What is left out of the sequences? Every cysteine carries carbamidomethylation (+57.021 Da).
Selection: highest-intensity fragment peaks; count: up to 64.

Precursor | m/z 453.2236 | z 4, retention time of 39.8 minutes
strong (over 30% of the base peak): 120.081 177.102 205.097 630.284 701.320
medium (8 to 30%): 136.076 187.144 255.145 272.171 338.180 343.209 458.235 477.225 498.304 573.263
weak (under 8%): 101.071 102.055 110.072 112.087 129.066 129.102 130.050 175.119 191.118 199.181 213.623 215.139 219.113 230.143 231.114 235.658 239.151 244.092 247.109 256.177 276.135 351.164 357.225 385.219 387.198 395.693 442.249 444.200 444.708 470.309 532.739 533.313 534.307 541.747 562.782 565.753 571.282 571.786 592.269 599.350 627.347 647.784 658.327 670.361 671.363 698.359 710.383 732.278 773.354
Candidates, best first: {"VRELETEYDSEQRR": 0.99}
PTMs: none
Chemical formula: C74H120N24O29
Matched intensity: 25%
Backbone bonds with an ion: 10 of 13
What each peak is:
ion	m/z
immonium Q	101.071
immonium E	102.055
immonium R-NH3	112.087
b2-NH3++	120.081
immonium Y	136.076
y1+	175.119
y3++	230.143
b2-NH3+	239.151
b2+	256.177
y5++	338.180
a3+	357.225
b3+	385.219
y6++	395.693
y3-NH3+	442.249
a4+	470.309
y7++	477.225
b4+	498.304
y8-H2O++	532.739
y8++	541.747
y9++	592.269
a5+	599.350
b5+	627.347
y10-H2O++	647.784
y5-NH3+	658.327
b6-H2O+	710.383
y6-NH3+	773.354

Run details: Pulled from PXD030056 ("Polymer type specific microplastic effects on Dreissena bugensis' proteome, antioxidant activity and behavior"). The sample derives from Dreissena rostriformis bugensis. Conditions of this sample: material: digestive gland. Protease: trypsin. Instrument used: Q Exactive HF-X.